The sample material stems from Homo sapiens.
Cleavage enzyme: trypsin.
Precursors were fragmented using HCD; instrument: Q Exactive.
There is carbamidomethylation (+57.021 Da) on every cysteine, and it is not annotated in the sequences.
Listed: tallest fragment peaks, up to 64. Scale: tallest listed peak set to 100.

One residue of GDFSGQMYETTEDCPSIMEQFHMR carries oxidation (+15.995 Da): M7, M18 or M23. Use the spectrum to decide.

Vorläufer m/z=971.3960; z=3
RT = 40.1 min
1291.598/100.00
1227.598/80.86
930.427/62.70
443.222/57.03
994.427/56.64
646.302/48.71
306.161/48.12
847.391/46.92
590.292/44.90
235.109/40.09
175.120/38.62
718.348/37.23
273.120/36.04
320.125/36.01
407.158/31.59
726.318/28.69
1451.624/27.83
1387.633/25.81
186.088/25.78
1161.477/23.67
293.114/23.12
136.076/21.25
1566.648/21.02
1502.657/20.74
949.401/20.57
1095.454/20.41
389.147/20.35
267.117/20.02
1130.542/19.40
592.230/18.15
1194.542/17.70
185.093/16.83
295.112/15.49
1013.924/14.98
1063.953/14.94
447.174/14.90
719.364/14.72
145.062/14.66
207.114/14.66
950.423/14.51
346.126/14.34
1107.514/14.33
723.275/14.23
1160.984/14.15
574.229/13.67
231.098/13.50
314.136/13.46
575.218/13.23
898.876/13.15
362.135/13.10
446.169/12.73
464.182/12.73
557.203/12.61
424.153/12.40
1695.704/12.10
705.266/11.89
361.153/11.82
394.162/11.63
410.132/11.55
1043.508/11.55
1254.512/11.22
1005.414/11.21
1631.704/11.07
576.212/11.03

y2 at 306.161, y3 at 443.222 and y6 at 847.391 can be matched with the modification on M18, but not with it on M23. y10(2+) at 646.302, y7 at 994.427 and y10 at 1291.598 can be matched with the modification on M18, but not with it on M7. The residue carrying it is M18: GDFSGQMYETTEDCPSIM(+15.99)EQFHMR.

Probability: 0.99
Fragment matches: immonium Y at 136.08, a2 at 145.06, y1 at 175.12, internal-PS at 185.09, internal-GQ at 186.09, internal-FS-28 at 207.11, internal-ET at 231.10, internal-FS at 235.11, internal-MY-28 at 267.12, internal-SGQ at 273.12, internal-YE at 293.11, internal-MY at 295.11, y2 at 306.16, b3 at 320.13, internal-TED at 346.13, b4-18 at 389.15, internal-YET at 394.16, b4 at 407.16, internal-MYE at 424.15, y3 at 443.22, b5-18 at 446.17, internal-TTED at 447.17, b5 at 464.18, b6-18 at 574.23, b6-17 at 575.22, y4 at 590.29, y10(2+) at 646.30, b7-18 at 705.27, y5 at 718.35, b7 at 723.28, y11(2+) at 726.32, y6 at 847.39, y14(2+) at 898.88, y7-64 at 930.43, y15(2+) at 949.40, y7 at 994.43, y16-17(2+) at 1005.41, y16(2+) at 1013.92, y8-64 at 1043.51, y17(2+) at 1095.45, y8 at 1107.51, y9-64 at 1130.54, y18(2+) at 1160.98, y18(2+) 13C at 1161.48, y9 at 1194.54, y10-64 at 1227.60, y10 at 1291.60, y11-64 at 1387.63, y11 at 1451.62, y12-64 at 1502.66, y12 at 1566.65, y13-64 at 1631.70, y13 at 1695.70